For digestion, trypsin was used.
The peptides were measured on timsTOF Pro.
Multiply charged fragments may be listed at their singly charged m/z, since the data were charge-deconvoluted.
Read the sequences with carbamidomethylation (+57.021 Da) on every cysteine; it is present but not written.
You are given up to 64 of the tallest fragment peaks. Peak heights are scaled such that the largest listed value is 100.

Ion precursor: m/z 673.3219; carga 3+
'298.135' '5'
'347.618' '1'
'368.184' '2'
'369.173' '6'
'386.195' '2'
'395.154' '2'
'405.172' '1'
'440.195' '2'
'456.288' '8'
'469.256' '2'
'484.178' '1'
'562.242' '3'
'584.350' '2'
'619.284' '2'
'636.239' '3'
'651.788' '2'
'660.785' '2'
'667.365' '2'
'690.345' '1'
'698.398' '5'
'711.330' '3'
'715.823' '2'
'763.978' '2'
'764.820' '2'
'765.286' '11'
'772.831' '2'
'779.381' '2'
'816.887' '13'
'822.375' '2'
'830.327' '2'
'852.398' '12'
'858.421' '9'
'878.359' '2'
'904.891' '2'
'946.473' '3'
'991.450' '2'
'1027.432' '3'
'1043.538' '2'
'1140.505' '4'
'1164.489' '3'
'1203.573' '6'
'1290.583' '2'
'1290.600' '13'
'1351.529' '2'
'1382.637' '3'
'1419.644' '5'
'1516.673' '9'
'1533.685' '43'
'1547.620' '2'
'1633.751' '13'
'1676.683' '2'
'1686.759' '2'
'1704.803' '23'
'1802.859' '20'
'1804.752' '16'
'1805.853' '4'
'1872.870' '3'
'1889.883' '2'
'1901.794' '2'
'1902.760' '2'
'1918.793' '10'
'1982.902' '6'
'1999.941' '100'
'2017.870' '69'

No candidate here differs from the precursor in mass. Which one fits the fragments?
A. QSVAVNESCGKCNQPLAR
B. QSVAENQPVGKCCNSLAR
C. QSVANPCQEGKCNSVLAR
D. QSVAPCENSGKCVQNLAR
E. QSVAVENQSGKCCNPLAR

A, sequence QSVAVNESCGKCNQPLAR.

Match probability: 99%
Annotation:
m/z 369.173: b4-NH3+
m/z 456.288: y4+
m/z 584.350: y5+
m/z 660.785: b12++
m/z 698.398: y6+
m/z 711.330: b7-NH3+
m/z 772.831: b14-H2O++
m/z 816.887: y14++
m/z 852.398: y15++
m/z 858.421: y7+
m/z 1043.538: y9+
m/z 1203.573: y10+
m/z 1290.600: y11+
m/z 1419.644: y12+
m/z 1533.685: y13+
m/z 1686.759: y15-NH3+
m/z 1802.859: y16+
m/z 1872.870: y17-NH3+
m/z 1889.883: y17+